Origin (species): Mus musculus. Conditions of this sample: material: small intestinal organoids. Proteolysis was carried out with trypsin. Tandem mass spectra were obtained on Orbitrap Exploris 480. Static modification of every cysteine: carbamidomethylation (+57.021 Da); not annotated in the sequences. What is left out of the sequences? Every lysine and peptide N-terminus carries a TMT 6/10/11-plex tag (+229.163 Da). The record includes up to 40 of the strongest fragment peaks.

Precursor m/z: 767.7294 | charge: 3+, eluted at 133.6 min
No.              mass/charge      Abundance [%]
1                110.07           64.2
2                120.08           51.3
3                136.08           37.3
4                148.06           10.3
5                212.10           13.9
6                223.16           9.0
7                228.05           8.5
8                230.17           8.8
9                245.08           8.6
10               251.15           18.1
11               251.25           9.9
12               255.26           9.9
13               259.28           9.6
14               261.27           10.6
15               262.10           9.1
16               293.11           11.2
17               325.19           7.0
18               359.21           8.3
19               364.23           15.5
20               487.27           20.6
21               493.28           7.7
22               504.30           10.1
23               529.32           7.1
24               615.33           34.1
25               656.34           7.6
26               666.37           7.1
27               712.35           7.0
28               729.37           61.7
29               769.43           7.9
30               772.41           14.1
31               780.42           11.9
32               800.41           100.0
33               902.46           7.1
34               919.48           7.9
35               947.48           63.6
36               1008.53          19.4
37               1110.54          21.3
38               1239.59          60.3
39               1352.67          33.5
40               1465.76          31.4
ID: EQQNAFYEILHLPNLNE, probability 99%
Mods: only the fixed ones; Calculated monoisotopic mass: 2300.1640 Da; Explained intensity: 85%; Backbone bonds with an ion: 12 of 16; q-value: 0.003; From protein: Immunoglobulin G-binding protein A (spa, P38507); Protein positions: 219-235; Taxon: Staphylococcus aureus; Neutral mass: 2300.166 Da
Assignments: 110.07 -> imm(H), 120.08 -> imm(F), 136.08 -> imm(Y), 148.06 -> y1, 212.10 -> PN internal, 223.16 -> LH-CO internal, 230.17 -> intact tag, 245.08 -> y2-NH3, 251.15 -> LH internal, 262.10 -> y2, 293.11 -> YE internal, 325.19 -> LPN internal, 359.21 -> b1, 364.23 -> ILH internal, 487.27 -> b2, 493.28 -> EILH internal, 615.33 -> b3, 712.35 -> b4-NH3, 729.37 -> b4, 772.41 -> a5, 800.41 -> b5, 919.48 -> a6, 947.48 -> b6, 1110.54 -> b7, 1239.59 -> b8, 1352.67 -> b9, 1465.76 -> b10